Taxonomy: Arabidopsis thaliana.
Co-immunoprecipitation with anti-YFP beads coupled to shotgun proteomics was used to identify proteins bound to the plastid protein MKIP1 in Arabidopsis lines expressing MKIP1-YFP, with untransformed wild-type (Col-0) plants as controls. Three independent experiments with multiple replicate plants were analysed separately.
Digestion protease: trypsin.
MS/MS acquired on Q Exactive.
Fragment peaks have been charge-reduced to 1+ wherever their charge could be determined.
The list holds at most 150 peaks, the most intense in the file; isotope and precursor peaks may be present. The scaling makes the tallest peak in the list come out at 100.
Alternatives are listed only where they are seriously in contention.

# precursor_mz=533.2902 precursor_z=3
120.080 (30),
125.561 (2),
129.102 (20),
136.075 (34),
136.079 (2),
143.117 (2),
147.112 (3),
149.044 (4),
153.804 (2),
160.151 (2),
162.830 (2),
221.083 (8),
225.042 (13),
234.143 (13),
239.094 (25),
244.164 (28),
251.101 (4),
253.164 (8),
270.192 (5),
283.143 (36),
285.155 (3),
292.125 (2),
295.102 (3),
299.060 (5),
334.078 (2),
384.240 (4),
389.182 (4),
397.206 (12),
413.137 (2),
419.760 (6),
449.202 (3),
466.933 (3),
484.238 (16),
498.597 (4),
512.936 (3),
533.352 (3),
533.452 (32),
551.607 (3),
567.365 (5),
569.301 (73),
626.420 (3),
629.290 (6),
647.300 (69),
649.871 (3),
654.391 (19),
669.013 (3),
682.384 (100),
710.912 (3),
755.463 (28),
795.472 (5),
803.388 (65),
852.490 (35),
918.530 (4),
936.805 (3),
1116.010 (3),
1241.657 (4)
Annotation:
y1-H2O: 129.102
Y immonium: 136.075
y1: 147.112
y2: 234.143
internal YS: 251.101
b2-NH3: 253.164
b2: 270.192
b5^2: 285.155
y3: 397.206
y4: 484.238
b5: 569.301
y5-H2O: 629.290
y5: 647.300
a6: 654.391
b6: 682.384
b7: 795.472
y7: 803.388
b8: 852.490
Assignment: LRPSDLLGVYSYSK [confident]
Calculated monoisotopic mass: 1596.8512 Da; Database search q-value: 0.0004